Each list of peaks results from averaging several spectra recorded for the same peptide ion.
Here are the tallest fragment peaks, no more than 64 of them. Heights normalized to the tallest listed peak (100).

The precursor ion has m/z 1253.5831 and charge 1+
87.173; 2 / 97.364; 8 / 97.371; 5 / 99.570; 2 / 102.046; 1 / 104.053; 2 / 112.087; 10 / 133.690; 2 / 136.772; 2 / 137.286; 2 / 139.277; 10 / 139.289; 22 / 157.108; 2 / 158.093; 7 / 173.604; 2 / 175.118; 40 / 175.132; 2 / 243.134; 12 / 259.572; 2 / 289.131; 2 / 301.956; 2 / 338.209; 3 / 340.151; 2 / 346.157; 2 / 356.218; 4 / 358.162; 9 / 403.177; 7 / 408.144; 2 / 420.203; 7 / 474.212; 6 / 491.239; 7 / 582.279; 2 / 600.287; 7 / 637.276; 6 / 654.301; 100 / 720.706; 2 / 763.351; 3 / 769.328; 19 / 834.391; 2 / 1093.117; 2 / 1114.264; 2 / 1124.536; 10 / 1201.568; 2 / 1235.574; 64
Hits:
#1 EILEDYAGGMR | high
Modified residues: none; Chemical formula: C53H84N14O19S; Backbone bonds with an ion: 8 of 10; Protein match: NADH-quinone oxidoreductase subunit F (nuoF, P31979); Organism: Escherichia coli
Ions assigned:
87.173; 2 <unknown> / 97.364; 8 <unknown> / 97.371; 5 <unknown> / 99.570; 2 <unknown> / 102.046; 1 <unknown> / 104.053; 2 <imm(M)> / 112.087; 10 <imm(R-17)> / 133.690; 2 <unknown> / 136.772; 2 <unknown> / 137.286; 2 <unknown> / 139.277; 10 <unknown> / 139.289; 22 <unknown> / 157.108; 2 <y1-18> / 158.093; 7 <unknown> / 173.604; 2 <unknown> / 175.118; 40 <y1> / 175.132; 2 <unknown> / 243.134; 12 <b2> / 259.572; 2 <unknown> / 289.131; 2 <unknown> / 301.956; 2 <unknown> / 338.209; 3 <unknown> / 340.151; 2 <internal LED-18> / 346.157; 2 <unknown> / 356.218; 4 <b3> / 358.162; 9 <internal LED> / 403.177; 7 <unknown> / 408.144; 2 <internal EDY> / 420.203; 7 <y4> / 474.212; 6 <y5-17> / 491.239; 7 <y5> / 582.279; 2 <b5-18> / 600.287; 7 <b5> / 637.276; 6 <y6-17> / 654.301; 100 <y6> / 720.706; 2 <unknown> / 763.351; 3 <b6> / 769.328; 19 <y7> / 834.391; 2 <b7> / 1093.117; 2 <unknown> / 1114.264; 2 <unknown> / 1124.536; 10 <y10> / 1201.568; 2 <unknown> / 1235.574; 64 <p-18>

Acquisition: Sample source (organism): Escherichia coli. Fragmentation type: HCD.